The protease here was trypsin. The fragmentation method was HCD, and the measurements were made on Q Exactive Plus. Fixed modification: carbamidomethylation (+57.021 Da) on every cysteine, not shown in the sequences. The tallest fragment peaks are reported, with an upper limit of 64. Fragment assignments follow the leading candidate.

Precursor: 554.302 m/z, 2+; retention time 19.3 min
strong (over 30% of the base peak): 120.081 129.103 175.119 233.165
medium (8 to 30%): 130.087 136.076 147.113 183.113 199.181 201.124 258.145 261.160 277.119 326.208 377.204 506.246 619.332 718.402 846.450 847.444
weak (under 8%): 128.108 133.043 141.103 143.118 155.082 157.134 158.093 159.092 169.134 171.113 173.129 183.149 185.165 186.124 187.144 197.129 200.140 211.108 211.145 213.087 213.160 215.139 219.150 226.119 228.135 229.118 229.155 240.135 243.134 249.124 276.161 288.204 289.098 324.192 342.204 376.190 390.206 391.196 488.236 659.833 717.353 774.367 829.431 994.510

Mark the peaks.
147.113: y1 +K
377.204: y3 +TE
506.246: y4 +E
619.332: y5 +I
718.402: y6 +V
847.444: y7 +E
994.510: y8 +F
261.160: b2 +LF
390.206: b3 +E
129.103: y1-H2O
130.087: y1-NH3
258.145: y2-H2O
488.236: y4-H2O
829.431: y7-H2O
233.165: a2
185.165: internal VI-CO
201.124: internal EV-CO
211.108: internal EV-H2O
213.160: internal VI
215.139: internal IE-CO
229.118: internal EV
243.134: internal IE
249.124: internal FE-CO
277.119: internal FE
324.192: internal EVI-H2O
342.204: internal EVI
376.190: internal FEV
120.081: Imm-F

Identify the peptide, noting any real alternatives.
LFEVIETEK [almost certain, 99%]

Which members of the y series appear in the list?
y1, y3, y4, y5, y6, y7 and y8.

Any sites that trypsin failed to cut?
None were missed.

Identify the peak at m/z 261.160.
It is b2 at m/z 261.160: the first 2 residues (LF), charge 1+.